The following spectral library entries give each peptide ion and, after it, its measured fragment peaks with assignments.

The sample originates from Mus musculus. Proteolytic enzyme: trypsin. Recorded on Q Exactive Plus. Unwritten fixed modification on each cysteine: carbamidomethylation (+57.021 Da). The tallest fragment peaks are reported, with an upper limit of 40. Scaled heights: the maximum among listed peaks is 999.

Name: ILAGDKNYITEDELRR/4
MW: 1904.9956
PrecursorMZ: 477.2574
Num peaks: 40
136.076 957 imm. Y
175.119 594 y1
199.180 999 a2
201.123 320
217.098 314
222.655 220 y3++
223.108 369
226.118 272
227.175 302 b2
232.140 200
235.144 374
244.093 293 int(AGD)
251.150 362
287.177 352 y4++
307.667 245
402.246 435
459.735 461 y7++
513.278 204
516.279 425 y8++
536.938 203 y13+++
560.616 805 y14+++
573.356 264
581.266 382
597.809 647 y9++
614.326 998
654.831 895 y10++
657.358 210
657.864 489
674.362 208
694.352 392
702.399 363
707.398 358
718.877 367 y11++
799.447 250
802.415 181
804.901 375 y13++
823.394 500
901.436 182 y7-NH3
914.466 260
915.483 481
Confidence: 99%